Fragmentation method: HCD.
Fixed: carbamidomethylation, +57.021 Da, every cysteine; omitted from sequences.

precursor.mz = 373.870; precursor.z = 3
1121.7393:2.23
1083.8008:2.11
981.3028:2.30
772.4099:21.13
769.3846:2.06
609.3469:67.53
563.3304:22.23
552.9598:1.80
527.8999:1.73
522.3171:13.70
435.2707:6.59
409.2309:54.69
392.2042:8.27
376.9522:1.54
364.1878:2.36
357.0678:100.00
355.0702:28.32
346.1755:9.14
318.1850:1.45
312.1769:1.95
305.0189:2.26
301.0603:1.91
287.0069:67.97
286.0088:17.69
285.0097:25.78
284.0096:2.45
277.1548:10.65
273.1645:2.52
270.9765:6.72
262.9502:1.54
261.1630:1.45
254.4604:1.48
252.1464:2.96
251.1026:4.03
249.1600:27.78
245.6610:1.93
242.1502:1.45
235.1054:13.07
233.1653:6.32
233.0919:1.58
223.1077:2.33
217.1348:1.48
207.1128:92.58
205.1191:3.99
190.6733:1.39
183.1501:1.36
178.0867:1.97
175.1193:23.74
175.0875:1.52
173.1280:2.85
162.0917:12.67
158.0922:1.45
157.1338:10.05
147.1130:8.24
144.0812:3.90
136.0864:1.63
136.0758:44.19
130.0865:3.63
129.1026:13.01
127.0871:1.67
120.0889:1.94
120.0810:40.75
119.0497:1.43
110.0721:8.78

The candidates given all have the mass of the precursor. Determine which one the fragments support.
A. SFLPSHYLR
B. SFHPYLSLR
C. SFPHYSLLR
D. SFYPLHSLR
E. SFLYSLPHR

E, that is, SFLYSLPHR. Matched b and y ions: 3 for A, 2 for B, 2 for C, 2 for D and 8 for E.

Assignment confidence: 0.99
Assigned peaks:
- y1, 175.1193
- y2, 312.1769
- y3, 409.2309
- y3++, 205.1191
- y4, 522.3171
- y5, 609.3469
- y6, 772.4099
- b2, 235.1054
- y1-NH3, 158.0922
- y3-NH3, 392.2042
- a2, 207.1128
- internal YS-CO, 223.1077
- internal YS-H2O, 233.0919
- internal LY-CO, 249.1600
- internal YS, 251.1026
- internal LY, 277.1548
- internal LYS-H2O, 346.1755
- internal LYS, 364.1878
- imm. H, 110.0721
- imm. F, 120.0810
- imm. Y, 136.0758